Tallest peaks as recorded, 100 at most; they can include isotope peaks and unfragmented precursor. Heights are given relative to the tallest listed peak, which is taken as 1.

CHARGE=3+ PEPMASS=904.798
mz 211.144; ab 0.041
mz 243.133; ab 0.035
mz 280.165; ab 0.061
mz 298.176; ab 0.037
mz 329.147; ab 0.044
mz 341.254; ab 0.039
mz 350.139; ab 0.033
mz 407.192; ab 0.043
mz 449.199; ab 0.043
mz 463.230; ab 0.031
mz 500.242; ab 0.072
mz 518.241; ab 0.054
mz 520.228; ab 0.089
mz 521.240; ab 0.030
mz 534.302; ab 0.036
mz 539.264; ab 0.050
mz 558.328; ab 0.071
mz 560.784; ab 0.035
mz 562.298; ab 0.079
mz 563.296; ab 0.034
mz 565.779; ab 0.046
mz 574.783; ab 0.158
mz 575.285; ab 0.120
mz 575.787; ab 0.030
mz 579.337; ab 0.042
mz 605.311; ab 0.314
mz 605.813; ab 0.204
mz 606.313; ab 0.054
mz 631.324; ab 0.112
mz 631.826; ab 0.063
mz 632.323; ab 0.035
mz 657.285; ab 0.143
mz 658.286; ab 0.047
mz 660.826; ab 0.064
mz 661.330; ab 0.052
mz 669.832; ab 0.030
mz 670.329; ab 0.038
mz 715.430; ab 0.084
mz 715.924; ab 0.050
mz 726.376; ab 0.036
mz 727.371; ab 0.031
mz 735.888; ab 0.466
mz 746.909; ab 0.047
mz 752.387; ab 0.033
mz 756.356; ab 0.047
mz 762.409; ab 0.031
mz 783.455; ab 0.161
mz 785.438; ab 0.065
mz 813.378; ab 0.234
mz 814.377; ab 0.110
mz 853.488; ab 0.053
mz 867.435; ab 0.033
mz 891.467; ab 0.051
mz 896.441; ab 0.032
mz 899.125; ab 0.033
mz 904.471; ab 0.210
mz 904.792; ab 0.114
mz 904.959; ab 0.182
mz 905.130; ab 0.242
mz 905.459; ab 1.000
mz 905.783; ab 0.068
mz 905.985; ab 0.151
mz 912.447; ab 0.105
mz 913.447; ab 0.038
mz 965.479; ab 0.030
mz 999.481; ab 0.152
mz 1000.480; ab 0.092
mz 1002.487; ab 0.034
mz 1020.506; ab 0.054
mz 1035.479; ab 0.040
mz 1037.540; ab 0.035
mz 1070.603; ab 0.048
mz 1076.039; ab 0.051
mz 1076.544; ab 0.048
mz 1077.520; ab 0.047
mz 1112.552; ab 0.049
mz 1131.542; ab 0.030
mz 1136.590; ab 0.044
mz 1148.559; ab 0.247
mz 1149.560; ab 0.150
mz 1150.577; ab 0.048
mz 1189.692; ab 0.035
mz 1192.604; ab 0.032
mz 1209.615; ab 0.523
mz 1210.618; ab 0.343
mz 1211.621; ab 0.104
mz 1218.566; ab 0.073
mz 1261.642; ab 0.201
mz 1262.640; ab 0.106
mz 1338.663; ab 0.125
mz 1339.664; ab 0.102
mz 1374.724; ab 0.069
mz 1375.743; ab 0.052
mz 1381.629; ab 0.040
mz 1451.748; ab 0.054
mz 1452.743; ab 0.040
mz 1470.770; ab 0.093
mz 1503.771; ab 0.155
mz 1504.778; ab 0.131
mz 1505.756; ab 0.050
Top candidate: LPDHVSLEEGALLEPLSVGVHAC[Carbamidomethyl]NR
Estimated confidence: 0.99
Modifications: carbamidomethylation on C23
Elemental formula: C117H190N34O38S
Calculated mass: 2711.3701 Da
Share of listed intensity explained: 62%
Bond coverage: 17 of 24
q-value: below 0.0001
Protein: Sorbitol dehydrogenase (NEMVEDRAFT_v1g193535, A7SU04)
Protein's organism: Nematostella vectensis
Measured neutral mass: 2711.372 Da
Ion assignments:
ion	m/z
y4	520.228
y5 +H	657.285
y5^2	329.147
y6 +V	756.356
y7 +G	813.378
y7^2	407.192
y8 +V	912.447
y9 +S	999.481
y9^2	500.242
y10 +L	1112.552
y11 +P	1209.615
y11^2	605.311
y12 +E	1338.663
y12^2	669.832
y13 +L	1451.748
y13^2	726.376
y20^2	1076.039
b2 +LP	211.144
b4 +DH	463.230
b5 +V	562.298
b7 +SL	762.409
b9 +EE	1020.506
b10 +G	1077.520
b10^2	539.264
b11 +A	1148.559
b11^2	574.783
b12 +L	1261.642
b12^2	631.324
b13 +L	1374.724
b14 +E	1503.771
b14^2	752.387
y12-H2O^2	660.826
b9-H2O	1002.487
b11-H2O^2	565.779
a3	298.176
a5	534.302
precursor-NH3^3	899.125
precursor^3	904.792
int(LE)	243.133
b5 iso1	563.296
b11^2 iso1	575.285
b11^2 iso2	575.787
y11^2 iso1	605.813
y11^2 iso2	606.313
b12^2 iso1	631.826
b12^2 iso2	632.323
y5 iso1	658.286
y12-H2O^2 iso1	661.330
y12^2 iso1	670.329
y7 iso1	814.377
precursor^3 iso1	905.130
y8 iso1	913.447
y9 iso1	1000.480
y20^2 iso1	1076.544
b11 iso1	1149.560
y11 iso1	1210.618
y11 iso2	1211.621
b12 iso1	1262.640
y12 iso1	1339.664
y13 iso1	1452.743
b14 iso1	1504.778

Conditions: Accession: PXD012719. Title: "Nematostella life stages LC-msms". The sample was obtained from Nematostella vectensis. The sample was digested using trypsin. The instrument was Q Exactive, and the fragmentation method was HCD.